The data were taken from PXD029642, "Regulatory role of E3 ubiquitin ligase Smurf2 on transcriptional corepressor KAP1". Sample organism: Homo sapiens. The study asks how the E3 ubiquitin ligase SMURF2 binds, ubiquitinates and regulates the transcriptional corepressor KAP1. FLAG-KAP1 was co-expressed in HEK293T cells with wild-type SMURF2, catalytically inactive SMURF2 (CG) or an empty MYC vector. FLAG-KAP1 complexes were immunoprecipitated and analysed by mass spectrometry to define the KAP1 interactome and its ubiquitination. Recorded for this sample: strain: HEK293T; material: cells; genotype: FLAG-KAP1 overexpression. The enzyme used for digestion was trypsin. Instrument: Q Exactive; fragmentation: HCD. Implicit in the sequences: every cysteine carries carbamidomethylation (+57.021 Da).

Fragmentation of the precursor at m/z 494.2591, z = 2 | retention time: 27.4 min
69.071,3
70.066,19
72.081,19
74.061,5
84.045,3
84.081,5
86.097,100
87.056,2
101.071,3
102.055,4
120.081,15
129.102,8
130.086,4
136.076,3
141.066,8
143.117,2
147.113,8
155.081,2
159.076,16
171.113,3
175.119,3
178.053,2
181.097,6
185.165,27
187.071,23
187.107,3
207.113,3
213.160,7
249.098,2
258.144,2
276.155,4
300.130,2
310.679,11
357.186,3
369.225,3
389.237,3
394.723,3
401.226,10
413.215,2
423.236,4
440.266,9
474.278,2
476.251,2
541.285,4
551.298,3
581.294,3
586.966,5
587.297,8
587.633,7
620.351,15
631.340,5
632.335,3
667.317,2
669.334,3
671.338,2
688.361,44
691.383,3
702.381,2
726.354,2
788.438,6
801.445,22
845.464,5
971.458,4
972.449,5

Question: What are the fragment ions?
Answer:
147.113	y1+ +K
276.155	y2+ +E
389.237	y3+ +L
631.340	y5+ +NQ
688.361	y6+ +G
801.445	y7+ +I
401.226	y7++
187.071	b2+ +GE
129.102	y1-H2O+
130.086	y1-NH3+
258.144	y2-H2O+
671.338	y6-NH3+
159.076	a2+
143.117	internal IG-CO
171.113	internal IG
300.130	internal GNQ
413.215	internal IGNQ
84.045	E-H2O immonium
84.081	K-NH3 immonium
86.097	L/I immonium
87.056	N immonium
101.071	Q immonium
102.055	E immonium

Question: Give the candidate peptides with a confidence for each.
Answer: GEIGNQLEK (confident)